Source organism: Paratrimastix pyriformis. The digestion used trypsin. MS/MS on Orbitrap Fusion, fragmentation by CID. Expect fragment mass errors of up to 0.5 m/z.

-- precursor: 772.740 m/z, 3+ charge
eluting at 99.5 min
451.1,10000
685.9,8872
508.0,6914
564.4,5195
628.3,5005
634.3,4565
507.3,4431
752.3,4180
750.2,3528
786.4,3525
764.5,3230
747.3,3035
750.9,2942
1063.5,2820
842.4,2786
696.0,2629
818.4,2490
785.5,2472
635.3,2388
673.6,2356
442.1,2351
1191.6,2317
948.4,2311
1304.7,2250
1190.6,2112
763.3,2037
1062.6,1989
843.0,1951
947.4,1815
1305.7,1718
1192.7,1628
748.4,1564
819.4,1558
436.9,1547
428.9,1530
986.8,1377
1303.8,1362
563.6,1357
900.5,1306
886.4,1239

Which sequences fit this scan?
(tmt)-TPAYTHLLQDEAISSDVAR (99%)

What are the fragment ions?
* 451.1 = b6++
* 507.3 = b7++
* 628.3 = b9++
* 634.3 = y6+
* 635.3 = y6+ iso1
* 747.3 = y7+
* 748.4 = y7+ iso1
* 750.2 = b11++
* 763.3 = b5+
* 785.5 = b12++
* 818.4 = y8+
* 819.4 = y8+ iso1
* 842.4 = b13++
* 900.5 = b6+
* 947.4 = y9+
* 986.8 = b16++
* 1062.6 = y10+ or b18-H2O++
* 1190.6 = y11+
* 1303.8 = y12+

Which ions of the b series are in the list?
b5, b6, b7, b9, b11, b12, b13 and b16.

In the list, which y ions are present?
y6, y7, y8, y9, y11 and y12.

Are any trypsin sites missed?
Count: 0.